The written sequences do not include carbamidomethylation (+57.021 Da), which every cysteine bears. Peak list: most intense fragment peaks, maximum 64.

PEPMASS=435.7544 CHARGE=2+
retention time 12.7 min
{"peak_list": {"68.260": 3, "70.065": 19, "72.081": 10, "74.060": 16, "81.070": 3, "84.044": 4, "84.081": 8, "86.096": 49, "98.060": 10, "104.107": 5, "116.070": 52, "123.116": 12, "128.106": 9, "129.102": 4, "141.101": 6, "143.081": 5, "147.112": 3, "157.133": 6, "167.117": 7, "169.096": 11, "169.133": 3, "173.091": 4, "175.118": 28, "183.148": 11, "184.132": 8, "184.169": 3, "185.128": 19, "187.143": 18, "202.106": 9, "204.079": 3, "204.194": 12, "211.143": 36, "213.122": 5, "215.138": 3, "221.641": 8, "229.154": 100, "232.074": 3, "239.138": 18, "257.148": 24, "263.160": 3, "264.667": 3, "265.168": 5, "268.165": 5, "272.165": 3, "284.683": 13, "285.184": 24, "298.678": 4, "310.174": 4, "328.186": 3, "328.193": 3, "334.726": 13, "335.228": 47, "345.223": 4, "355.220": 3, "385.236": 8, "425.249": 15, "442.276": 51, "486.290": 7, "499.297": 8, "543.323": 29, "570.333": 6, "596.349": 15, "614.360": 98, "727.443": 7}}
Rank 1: [Acetyl]-TLATPAVR
ID confidence: very likely, 85%
Alternative assignments: nothing close
Molecular formula: C38H67N11O12
Mass error: -3.2 ppm
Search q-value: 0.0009
Protein's organism: Mus musculus
Precursor neutral mass: 869.494 Da
Order taken from the database: A6-V7
Ions assigned: [(70.065, "imm. P"), (72.081, "imm. V"), (74.060, "imm. T"), (86.096, "imm. L/I"), (116.070, "a1"), (141.101, "int PA-CO"), (157.133, "int LA-CO"), (169.096, "int PA"), (173.091, "int AT"), (175.118, "y1"), (185.128, "int LA"), (221.641, "y4^2"), (229.154, "a2"), (239.138, "b2-H2O"), (257.148, "b2"), (263.160, "y5-H2O^2"), (268.165, "int PAV"), (272.165, "y5^2"), (298.678, "y6-H2O^2"), (310.174, "b3-H2O"), (328.186, "b3"), (328.193, "y3-NH3"), (345.223, "y3"), (355.220, "y7-H2O^2"), (425.249, "y4-NH3"), (442.276, "y4"), (543.323, "y5"), (596.349, "y6-H2O"), (614.360, "y6"), (727.443, "y7")]

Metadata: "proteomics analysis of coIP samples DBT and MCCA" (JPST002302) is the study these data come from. The material is from Mus musculus. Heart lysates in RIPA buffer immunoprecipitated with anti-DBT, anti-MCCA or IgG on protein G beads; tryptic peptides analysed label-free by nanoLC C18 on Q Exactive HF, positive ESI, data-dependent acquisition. Conditions of this sample: genotype: wild type; treatment: anti-DBT antibody pull-down. Peptides were generated by digestion with trypsin. Dissociation method: HCD.